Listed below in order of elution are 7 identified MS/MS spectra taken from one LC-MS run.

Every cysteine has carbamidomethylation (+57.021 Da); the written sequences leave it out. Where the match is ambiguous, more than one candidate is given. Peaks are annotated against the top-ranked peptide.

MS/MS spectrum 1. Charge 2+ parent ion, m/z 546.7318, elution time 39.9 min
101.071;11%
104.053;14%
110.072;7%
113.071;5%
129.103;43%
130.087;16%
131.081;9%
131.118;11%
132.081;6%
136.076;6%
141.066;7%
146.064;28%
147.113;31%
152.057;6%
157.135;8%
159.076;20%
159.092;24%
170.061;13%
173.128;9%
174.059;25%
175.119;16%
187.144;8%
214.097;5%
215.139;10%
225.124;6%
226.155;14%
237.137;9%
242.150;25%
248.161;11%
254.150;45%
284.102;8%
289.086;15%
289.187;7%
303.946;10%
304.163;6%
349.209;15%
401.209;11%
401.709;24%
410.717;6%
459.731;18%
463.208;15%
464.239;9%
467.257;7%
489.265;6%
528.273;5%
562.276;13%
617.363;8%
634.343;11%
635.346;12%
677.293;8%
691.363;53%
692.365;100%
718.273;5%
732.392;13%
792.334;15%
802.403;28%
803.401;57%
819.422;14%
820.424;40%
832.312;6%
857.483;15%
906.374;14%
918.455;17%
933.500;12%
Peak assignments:
159.092 → Imm-W
175.119 → y1
792.334 → y6
463.208 → y3
906.374 → y7
562.276 → y4
101.071 → Imm-Q
284.102 → b2-NH3
Candidate sequences: {"WNDDVCQR": "probable, 90%"}
Further peaks fit a co-eluting peptide: GTIQGGLDTTK, 2+, precursor 545.79. Ions: y1 147.113, b2 159.076, y2 248.161, y3 349.209, y4 464.239, y6 634.343, y7 691.363, y8 819.422

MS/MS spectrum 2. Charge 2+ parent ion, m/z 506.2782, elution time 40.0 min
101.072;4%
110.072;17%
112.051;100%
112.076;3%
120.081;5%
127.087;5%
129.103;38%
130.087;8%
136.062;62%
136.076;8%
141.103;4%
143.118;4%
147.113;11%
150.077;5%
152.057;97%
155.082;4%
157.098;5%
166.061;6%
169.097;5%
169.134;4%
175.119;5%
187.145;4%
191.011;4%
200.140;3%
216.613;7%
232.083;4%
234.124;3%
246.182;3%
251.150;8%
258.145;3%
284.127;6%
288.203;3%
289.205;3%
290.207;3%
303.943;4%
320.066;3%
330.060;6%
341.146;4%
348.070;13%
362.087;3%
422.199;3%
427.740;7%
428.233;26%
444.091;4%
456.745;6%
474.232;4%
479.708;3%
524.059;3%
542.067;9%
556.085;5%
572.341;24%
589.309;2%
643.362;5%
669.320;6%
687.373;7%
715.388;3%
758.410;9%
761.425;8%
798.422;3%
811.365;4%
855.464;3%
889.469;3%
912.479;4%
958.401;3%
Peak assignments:
129.103 → a2
428.233 → y7 2+
758.410 → y6
687.373 → y5
456.745 → y8 2+
157.098 → b2
175.119 → y1
912.479 → y8
855.464 → y7
Candidate sequences: {"VGPARVPCR": "confident, 99%"}

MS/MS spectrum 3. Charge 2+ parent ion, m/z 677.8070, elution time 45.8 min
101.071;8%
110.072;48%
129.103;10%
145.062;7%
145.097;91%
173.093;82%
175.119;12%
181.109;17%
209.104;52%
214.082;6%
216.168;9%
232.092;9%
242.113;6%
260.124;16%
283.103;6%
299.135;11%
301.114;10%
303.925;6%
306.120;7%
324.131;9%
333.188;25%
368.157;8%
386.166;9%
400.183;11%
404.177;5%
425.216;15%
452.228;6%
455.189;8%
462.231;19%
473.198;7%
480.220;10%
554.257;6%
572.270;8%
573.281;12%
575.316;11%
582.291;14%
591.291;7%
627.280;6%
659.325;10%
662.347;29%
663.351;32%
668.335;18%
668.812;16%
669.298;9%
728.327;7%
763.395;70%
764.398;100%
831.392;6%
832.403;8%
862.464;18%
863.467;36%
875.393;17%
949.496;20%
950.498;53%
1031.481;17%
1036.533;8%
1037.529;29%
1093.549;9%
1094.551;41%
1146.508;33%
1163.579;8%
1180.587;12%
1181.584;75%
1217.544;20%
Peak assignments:
209.104 → b2
110.072 → Imm-H
1146.508 → y10
1217.544 → y11
875.393 → y7
181.109 → a2
1031.481 → y9
425.216 → y3
175.119 → y1
480.220 → b5
324.131 → b3
669.298 → precursor-NH3 2+
306.120 → b3-H2O
452.228 → a5
Candidate sequences: {"HADGVFTSDYSR": "confident, 99%"}

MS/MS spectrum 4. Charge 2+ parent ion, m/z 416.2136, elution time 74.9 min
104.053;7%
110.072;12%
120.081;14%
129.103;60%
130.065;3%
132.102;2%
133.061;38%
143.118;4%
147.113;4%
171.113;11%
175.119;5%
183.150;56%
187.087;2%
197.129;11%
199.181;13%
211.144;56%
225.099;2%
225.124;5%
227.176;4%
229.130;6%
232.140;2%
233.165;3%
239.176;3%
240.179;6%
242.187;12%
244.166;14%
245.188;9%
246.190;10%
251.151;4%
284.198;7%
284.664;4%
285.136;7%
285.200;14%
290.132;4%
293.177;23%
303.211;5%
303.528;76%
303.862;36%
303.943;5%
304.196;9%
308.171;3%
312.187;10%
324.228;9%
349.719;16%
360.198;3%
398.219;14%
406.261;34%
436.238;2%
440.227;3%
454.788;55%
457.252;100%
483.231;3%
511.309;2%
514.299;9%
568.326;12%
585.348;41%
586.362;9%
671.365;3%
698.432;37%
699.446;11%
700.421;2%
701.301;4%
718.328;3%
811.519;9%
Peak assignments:
133.061 → y1
398.219 → b3
120.081 → Imm-F
568.326 → b5
110.072 → Imm-H
104.053 → Imm-M
701.301 → y6-NH3
284.664 → b5 2+
718.328 → y6
233.165 → a2
511.309 → b4
Candidate sequences: {"LFHLGMN": "probable, 90%"}

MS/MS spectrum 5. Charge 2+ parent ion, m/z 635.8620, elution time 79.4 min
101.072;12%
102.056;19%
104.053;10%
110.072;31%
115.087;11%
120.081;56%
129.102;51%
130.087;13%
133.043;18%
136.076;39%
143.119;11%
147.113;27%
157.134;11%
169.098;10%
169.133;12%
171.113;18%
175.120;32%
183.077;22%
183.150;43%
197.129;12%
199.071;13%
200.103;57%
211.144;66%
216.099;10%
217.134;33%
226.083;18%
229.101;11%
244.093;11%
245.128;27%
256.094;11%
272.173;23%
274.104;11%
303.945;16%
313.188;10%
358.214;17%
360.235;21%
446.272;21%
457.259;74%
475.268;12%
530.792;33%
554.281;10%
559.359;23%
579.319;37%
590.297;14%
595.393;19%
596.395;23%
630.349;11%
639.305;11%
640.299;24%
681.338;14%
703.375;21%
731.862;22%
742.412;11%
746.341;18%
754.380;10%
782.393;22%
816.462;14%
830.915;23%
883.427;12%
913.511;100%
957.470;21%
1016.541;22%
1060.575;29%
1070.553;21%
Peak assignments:
913.511 → y8
457.259 → y8 2+
211.144 → b2
120.081 → Imm-F
183.150 → a2
579.319 → y10 2+
530.792 → y9 2+
175.120 → y1
1060.575 → y9
360.235 → y3
703.375 → y6
358.214 → b3
816.462 → y7
590.297 → y5
475.268 → y4
554.281 → int(PIIDD)
Candidate sequences: {"LPFPIIDDKGR": "confident, 99%"}

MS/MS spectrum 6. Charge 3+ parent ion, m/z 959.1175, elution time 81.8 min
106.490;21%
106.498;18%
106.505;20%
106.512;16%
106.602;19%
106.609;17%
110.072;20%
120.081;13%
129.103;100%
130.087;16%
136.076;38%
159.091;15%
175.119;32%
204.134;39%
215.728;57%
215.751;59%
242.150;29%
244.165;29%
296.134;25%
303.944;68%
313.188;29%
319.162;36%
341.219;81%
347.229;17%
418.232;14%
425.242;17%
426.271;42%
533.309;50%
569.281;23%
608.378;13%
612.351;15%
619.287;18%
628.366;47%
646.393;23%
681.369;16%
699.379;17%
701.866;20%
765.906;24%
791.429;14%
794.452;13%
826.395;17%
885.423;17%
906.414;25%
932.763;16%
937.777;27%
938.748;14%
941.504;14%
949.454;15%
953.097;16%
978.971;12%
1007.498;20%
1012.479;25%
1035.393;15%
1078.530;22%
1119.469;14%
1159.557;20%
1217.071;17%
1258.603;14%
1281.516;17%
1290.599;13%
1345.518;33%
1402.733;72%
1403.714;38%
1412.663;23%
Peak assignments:
129.103 → y1-H2O
1402.733 → y13
628.366 → y6
204.134 → y2
136.076 → Imm-Y
319.162 → y3
1345.518 → b11
937.777 → precursor-CH4SO 3+
296.134 → b3
765.906 → y14 2+
1078.530 → y10
1007.498 → y9
110.072 → Imm-H
701.866 → y13 2+
1217.071 → y21 2+
425.242 → int(PLVD)
1281.516 → b11-CH4SO
953.097 → precursor-H2O 3+
130.087 → y1-NH3
1035.393 → b9
1258.603 → y22-CH4SO 2+
791.429 → y7
418.232 → y4
120.081 → Imm-F
1290.599 → y22 2+
Candidate sequences: {"GTHM(ox)ENAYDFYKPNLASEYPLVDGK": "confident, 99%"}

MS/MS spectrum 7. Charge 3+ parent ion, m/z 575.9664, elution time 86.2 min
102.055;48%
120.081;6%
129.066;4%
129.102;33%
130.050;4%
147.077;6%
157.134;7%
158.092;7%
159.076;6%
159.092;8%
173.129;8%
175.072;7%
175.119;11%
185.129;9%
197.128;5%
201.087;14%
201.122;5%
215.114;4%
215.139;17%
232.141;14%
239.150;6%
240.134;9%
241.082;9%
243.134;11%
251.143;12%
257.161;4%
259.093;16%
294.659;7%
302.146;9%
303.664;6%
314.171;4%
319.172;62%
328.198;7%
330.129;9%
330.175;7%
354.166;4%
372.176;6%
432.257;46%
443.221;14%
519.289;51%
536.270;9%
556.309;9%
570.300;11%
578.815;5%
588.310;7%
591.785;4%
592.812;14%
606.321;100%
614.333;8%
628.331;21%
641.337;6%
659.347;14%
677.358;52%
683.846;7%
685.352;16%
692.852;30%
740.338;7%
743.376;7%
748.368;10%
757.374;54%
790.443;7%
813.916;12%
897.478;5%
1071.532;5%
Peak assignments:
519.289 → y4
102.055 → Imm-E
432.257 → y3
813.916 → y13 2+
251.143 → y4-H2O 2+
175.119 → y1
158.092 → y1-NH3
120.081 → Imm-F
201.122 → a2
Candidate sequences: {"VEQKVFLM(ox)SESEKR": "probable, 85%", "VEQKVFLM(ox)ESSEKR": "unlikely, 5%"}
The peaks leave doubt about the order of one residue pair.
Further peaks fit a co-eluting peptide: KQADLEKEELAEELASSLSGR, 4+, precursor 576.55. Ions: y2 232.141, b2 257.161, y3 319.172, b3 328.198, b5 556.309, y6 606.321, y7 677.358, b6 685.352, y8 790.443, b9 1071.532

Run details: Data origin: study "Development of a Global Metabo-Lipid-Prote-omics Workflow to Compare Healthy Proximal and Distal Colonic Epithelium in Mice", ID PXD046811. The sample was obtained from Mus musculus. Proteins were cut into peptides with trypsin. Fragmentation: HCD; instrument: Q Exactive HF-X.